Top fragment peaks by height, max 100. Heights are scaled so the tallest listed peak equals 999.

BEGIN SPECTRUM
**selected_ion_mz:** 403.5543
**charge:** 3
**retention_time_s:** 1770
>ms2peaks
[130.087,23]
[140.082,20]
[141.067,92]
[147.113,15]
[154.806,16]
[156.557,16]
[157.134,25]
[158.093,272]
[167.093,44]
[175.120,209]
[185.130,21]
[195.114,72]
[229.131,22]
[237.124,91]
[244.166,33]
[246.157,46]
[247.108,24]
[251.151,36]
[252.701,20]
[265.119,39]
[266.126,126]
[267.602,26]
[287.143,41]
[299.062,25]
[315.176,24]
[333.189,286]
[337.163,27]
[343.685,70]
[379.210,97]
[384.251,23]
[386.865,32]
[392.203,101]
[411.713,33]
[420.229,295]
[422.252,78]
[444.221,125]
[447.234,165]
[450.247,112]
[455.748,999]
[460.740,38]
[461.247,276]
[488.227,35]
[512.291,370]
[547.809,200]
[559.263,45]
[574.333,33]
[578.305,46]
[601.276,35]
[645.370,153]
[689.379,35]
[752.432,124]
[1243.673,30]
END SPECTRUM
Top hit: NALAH[Carbamidomethyl]ALQSAR (0.90)
Elemental formula: C50H85N19O16
Calculated monoisotopic mass: 1207.6422 Da
Share of listed intensity explained: 75%
Cleavages seen: 10 of 10
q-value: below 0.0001
Peak annotations:
157.134  internal-AL-CO
158.093  a(2)
175.120  y(1)
185.130  internal-AL
229.131  y(2)-NH3
246.157  y(2)
266.126  internal-AH[Carbamidomethyl]
315.176  y(3)-H2O
333.189  y(3)
337.163  internal-AH[Carbamidomethyl]A
379.210  internal-LAH[Carbamidomethyl]
411.713  y(7)-NH3++
420.229  y(7)++
444.221  y(4)-NH3
447.234  y(8)-NH3++
450.247  internal-ALAH[Carbamidomethyl]
455.748  y(8)++
461.247  y(4)
512.291  y(9)++
547.809  y(10)++
574.333  y(5)
645.370  y(6)

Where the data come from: Sample organism: Mus musculus. Experimental condition: material: soleus muscle fiber sarcoplasm, laser-microdissected; extract: tryptic digest. Proteins were cut into peptides with trypsin. The mass spectrometer was Q Exactive.